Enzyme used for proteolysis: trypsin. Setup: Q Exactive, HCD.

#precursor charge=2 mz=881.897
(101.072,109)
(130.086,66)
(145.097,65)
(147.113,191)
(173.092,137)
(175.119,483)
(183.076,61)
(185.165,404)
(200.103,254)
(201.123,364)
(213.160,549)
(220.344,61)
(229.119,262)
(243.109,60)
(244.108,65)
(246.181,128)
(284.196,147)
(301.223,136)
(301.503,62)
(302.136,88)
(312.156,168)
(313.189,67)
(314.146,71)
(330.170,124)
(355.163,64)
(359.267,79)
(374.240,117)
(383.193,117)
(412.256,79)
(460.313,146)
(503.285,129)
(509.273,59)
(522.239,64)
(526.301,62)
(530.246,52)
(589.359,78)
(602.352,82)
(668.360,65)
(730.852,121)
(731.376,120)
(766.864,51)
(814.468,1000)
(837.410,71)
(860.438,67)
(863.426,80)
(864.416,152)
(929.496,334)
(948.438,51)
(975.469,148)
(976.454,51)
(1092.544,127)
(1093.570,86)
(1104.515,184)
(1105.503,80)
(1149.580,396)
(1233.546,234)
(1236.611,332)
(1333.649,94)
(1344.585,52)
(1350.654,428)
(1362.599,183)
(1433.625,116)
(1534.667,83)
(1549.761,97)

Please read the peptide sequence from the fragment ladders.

The precursor is at m/z 881.897, its charge is 2+, and its neutral mass is 1761.779 Da.

y series, reading in from the C-terminus, initial value water plus a proton (19.018):
y1 147.113: +128.095 = K
y3 374.240: +227.127 = a gap that fits A + R, or L/I + N, or Q + V (order open)
y4 503.285: +129.045 = E
y5 602.352: +99.067 = V
y7 860.438: +258.086 = maybe E + E
y8 975.469: +115.031 = D
y9 1104.515: +129.046 = E
y10 1233.546: +129.031 = E
y11 1362.599: +129.053 = E
y12 1433.625: +71.026 = A
y13 1534.667: +101.042 = T
How far from the last y ion to MH+? 228.12 = a gap that fits D + L/I, or E + V (order open)

b ions: N-terminus first, starting mass one proton (1.007):
b2 229.119: +228.112 = a gap that fits D + L/I, or E + V, or M + P (order open)
b3 330.170: +101.051 = T
b5 530.246: +200.076 = a gap that fits A + E (order open)

Putting the steps together: <gap 228.112>TAEEED<gap 258.086>VE<gap 227.127>K. This is not a full sequence.

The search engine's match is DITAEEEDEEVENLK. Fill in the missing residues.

228.112: DI, 228.111 by calculation
258.086: EE, 258.085 by calculation
227.127: NL, 227.127 by calculation
Calculated mass 1761.779 Da; observed 1761.779 Da.

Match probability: 99%
Peak assignments: y1-17 (130.086); y1 (147.113); a2 (201.123); b2 (229.119); int. TAE (302.136); b3-18 (312.156); b3 (330.170); y3 (374.240); b4-18 (383.193); y4 (503.285); b5 (530.246); y5 (602.352); y7 (860.438); y8 (975.469); y9 (1104.515); y10 (1233.546); y11-18 (1344.585); y11 (1362.599); y12 (1433.625); y13 (1534.667)
Probable second peptide in the scan: VLAQNSGYDPQETLVK (2+), giving b2 (213.160); y2 (246.181); b3 (284.196); y3 (359.267); b4 (412.256); y4 (460.313); b5 (526.301); y5 (589.359); y7 (814.468); y8 (929.496); b9 (948.438); y10 (1149.580); y11 (1236.611); y12 (1350.654); y14 (1549.761)